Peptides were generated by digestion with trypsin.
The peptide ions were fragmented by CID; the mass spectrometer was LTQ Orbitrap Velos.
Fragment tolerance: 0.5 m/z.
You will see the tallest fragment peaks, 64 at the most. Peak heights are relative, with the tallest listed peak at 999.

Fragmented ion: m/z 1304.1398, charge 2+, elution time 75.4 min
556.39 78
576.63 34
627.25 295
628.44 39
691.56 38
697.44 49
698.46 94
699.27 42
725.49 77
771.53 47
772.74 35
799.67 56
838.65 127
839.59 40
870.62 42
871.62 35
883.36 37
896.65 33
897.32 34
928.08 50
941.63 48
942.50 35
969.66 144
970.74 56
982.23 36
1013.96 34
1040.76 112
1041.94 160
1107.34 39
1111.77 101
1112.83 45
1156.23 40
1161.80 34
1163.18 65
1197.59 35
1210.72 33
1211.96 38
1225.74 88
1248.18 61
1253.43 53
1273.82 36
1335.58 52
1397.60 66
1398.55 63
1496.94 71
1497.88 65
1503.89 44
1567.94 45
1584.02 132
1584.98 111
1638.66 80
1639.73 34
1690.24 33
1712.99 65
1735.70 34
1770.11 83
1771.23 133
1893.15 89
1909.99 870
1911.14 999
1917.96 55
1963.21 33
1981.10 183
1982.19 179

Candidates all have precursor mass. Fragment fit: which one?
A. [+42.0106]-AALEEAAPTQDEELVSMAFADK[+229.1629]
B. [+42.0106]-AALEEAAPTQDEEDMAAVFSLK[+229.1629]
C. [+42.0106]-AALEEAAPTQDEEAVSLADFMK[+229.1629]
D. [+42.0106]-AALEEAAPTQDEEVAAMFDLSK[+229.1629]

Candidate D. How many b and y ions does each candidate match? 10 for A, 11 for B, 12 for C and 20 for D.

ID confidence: 0.99
Matched peaks: 576.63 y3, 691.56 y4, 838.65 y5, 969.66 y6, 1040.76 y7, 1111.77 y8, 1210.72 y9, 1584.02 y12, 1909.99 y15, 1981.10 y16, 556.39 b5, 627.25 b6, 698.46 b7, 896.65 b9, 1397.60 b13, 1496.94 b14, 1567.94 b15, 1770.11 b17, 1893.15 y15-17, 1963.21 y16-18, 628.44 b6 M+1, 699.27 b7 M+1, 839.59 y5 M+1, 970.74 y6 M+1, 1112.83 y8 M+1, 1398.55 b13 M+1, 1497.88 b14 M+1, 1584.98 y12 M+1, 1911.14 y15 M+1, 1982.19 y16 M+1